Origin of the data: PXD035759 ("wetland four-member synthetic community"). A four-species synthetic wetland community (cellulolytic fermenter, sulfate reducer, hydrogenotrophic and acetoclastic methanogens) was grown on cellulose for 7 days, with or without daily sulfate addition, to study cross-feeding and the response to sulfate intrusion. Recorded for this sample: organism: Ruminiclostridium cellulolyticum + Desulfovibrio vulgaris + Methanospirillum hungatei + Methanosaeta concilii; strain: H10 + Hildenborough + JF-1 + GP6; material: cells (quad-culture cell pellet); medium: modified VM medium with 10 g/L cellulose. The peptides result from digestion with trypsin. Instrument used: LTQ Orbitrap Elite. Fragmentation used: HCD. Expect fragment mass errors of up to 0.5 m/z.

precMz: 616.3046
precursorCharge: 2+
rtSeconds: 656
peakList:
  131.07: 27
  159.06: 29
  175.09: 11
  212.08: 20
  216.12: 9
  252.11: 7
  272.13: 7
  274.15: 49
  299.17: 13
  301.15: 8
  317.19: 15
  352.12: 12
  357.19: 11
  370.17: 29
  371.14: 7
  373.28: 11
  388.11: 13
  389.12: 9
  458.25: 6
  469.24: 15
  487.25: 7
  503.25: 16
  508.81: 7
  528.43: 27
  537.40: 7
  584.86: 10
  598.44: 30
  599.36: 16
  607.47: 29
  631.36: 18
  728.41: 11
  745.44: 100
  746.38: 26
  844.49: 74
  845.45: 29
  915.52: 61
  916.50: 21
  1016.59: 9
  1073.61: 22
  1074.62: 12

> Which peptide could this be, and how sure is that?
SAGTAVNQNDVR (prob. 0.99)

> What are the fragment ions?
131.07 a2+; 159.06 b2+; 175.09 y1+; 216.12 b3+; 274.15 y2+; 299.17 b4-H2O+; 317.19 b4+; 370.17 b5-H2O+; 373.28 y6++; 388.11 b5+; 458.25 y8++; 469.24 b6-H2O+; 487.25 b6+; 503.25 y4+; 508.81 y9++; 528.43 y10-H2O++; 537.40 y10++; 607.47 parent-H2O++; 631.36 y5+; 728.41 y6-NH3+; 745.44 y6+; 746.38 y6+ isotope; 844.49 y7+; 845.45 y7+ isotope; 915.52 y8+; 916.50 y8+ isotope; 1016.59 y9+; 1073.61 y10+; 1074.62 y10+ isotope

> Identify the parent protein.
cellulase (Ccel_1655, B8I2L3, Ruminiclostridium cellulolyticum), residues 222 to 233.

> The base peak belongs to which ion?
The identity of the m/z 745.44 peak is y6+: the last 6 residues (NQNDVR), charge 1+.

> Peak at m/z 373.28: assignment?
That's y6++ at m/z 373.28, in other words the last 6 residues (NQNDVR), charge 2+.